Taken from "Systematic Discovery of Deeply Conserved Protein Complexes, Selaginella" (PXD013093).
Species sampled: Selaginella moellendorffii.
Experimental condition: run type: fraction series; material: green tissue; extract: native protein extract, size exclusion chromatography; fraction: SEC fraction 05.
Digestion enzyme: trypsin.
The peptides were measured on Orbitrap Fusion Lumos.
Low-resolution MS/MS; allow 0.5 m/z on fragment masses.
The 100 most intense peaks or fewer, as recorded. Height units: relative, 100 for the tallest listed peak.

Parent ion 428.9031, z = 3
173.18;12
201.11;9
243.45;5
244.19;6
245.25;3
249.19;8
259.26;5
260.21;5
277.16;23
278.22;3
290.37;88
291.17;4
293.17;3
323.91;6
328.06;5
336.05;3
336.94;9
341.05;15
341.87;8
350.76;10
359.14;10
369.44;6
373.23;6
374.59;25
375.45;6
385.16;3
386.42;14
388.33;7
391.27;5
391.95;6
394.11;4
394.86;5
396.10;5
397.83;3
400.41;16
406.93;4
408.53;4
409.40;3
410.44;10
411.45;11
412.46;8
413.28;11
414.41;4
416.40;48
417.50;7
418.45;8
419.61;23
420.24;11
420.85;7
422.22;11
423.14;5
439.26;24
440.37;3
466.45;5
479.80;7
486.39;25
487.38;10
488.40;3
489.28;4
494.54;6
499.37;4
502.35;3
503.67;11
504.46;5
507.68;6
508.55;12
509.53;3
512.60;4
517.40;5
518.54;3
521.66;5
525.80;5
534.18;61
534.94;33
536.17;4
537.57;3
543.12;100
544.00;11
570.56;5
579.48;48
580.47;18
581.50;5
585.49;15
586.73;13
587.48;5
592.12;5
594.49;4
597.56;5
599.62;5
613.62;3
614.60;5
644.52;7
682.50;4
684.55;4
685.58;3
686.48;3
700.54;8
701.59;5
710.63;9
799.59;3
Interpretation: SLQHSFVLEPK
Confidence: confident
Lower-ranked matches: none in contention
Calculated monoisotopic mass: 1283.6874 Da; Mass error: +0.1 ppm; Explained intensity: 23%; Observed mass: 1283.687 Da; Order not fixed by the main ion series: S1-L2, Q3-H4, P10-K11
Annotation:
- 173.18: a2
- 201.11: b2
- 244.19: y2
- 277.16: b5++
- 350.76: b6++
- 373.23: y3
- 400.41: b7++
- 410.44: y7++
- 486.39: y4
- 487.38: y4 13C
- 543.12: y9++
- 585.49: y5